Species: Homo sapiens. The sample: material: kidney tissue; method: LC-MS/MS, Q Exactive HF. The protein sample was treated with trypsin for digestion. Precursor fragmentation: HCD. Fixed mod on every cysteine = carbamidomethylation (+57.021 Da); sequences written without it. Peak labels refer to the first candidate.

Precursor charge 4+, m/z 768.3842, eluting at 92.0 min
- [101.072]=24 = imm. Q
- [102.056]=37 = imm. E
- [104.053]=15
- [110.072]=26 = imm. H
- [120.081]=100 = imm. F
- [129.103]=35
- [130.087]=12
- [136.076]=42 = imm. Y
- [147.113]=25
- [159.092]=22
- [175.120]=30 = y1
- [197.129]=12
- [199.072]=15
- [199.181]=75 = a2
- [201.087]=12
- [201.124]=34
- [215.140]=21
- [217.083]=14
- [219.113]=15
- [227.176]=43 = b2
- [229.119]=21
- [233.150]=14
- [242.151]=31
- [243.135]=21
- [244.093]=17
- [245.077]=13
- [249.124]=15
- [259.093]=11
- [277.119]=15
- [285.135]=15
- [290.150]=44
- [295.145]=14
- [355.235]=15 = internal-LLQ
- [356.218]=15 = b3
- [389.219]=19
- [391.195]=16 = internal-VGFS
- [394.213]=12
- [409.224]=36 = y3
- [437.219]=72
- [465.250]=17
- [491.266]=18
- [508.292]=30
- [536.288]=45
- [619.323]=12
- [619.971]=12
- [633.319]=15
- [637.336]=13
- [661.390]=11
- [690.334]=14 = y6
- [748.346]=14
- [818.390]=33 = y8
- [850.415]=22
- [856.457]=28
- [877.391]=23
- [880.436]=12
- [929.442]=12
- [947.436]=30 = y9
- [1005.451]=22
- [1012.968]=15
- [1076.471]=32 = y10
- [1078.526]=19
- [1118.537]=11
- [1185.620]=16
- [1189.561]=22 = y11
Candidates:
#1 LLEFVGFSGNKDYGLLQLEEGASGHSFR [0.90]
Precursor mass error: -3.9 ppm
Intensity explained: 39%
Cleavages seen: 9 of 27
Observed mass: 3069.508 Da